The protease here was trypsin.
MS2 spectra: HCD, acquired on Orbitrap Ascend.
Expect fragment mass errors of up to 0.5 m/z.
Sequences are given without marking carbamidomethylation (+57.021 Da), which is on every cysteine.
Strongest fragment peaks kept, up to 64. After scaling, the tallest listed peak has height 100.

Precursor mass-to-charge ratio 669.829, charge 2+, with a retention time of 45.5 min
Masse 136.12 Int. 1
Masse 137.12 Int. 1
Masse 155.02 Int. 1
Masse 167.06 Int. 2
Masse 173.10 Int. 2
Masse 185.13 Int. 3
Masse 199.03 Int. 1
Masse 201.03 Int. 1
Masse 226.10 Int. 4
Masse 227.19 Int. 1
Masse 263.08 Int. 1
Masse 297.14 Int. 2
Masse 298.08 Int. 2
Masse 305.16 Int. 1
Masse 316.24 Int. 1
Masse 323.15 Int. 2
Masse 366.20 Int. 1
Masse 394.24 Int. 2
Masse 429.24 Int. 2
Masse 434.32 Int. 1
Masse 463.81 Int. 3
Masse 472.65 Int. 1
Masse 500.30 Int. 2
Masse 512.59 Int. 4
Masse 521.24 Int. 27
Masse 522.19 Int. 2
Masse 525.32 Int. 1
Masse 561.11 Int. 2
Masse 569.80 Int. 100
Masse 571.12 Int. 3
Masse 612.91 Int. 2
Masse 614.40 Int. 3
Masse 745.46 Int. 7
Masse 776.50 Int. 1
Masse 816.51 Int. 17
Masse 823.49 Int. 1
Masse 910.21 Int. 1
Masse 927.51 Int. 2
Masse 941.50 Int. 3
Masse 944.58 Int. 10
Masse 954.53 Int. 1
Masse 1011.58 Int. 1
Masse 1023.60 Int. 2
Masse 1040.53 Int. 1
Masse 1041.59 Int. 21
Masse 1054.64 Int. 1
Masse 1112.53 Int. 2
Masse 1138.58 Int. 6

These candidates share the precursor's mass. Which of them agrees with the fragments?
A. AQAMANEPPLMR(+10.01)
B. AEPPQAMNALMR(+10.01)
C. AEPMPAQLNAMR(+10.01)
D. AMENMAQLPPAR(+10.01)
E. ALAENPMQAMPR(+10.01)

Result: B, AEPPQAMNALMR(+10.01). Matched ions (b and y): 6 for A, 17 for B, 12 for C, 2 for D and 2 for E.

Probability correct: 99%
Labelled peaks:
185.13	y1
316.24	y2
500.30	y4
614.40	y5
745.46	y6
816.51	y7
944.58	y8
1041.59	y9
521.24	y9^2
1138.58	y10
569.80	y10^2
173.10	a2